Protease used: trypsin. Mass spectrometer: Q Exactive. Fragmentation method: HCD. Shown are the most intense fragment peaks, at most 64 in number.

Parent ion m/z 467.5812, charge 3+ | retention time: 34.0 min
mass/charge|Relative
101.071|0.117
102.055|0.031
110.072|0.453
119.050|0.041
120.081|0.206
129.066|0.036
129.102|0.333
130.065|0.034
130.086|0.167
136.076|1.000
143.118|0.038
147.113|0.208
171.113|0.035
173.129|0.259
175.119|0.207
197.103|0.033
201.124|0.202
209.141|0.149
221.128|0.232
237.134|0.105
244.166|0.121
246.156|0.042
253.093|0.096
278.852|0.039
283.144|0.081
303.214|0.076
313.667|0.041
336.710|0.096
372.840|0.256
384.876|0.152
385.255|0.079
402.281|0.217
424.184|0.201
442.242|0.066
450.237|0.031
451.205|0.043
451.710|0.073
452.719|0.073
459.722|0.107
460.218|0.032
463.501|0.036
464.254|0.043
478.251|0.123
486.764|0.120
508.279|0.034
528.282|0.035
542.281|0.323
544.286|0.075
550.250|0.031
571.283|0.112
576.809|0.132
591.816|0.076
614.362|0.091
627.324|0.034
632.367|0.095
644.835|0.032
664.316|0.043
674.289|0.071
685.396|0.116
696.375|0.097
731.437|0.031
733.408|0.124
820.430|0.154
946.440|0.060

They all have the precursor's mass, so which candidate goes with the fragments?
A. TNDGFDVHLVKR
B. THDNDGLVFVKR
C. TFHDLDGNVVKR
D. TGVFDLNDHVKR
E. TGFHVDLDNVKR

The answer is TFHDLDGNVVKR, option C.

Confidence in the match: 99%
Ion assignments: 110.072 = immonium H | 120.081 = immonium F | 175.119 = y1 | 221.128 = a2 | 303.214 = y2 | 336.710 = y6^2 | 384.876 = y10^3 | 385.255 = y3-NH3 | 402.281 = y3 | 508.279 = y9^2 | 576.809 = y10^2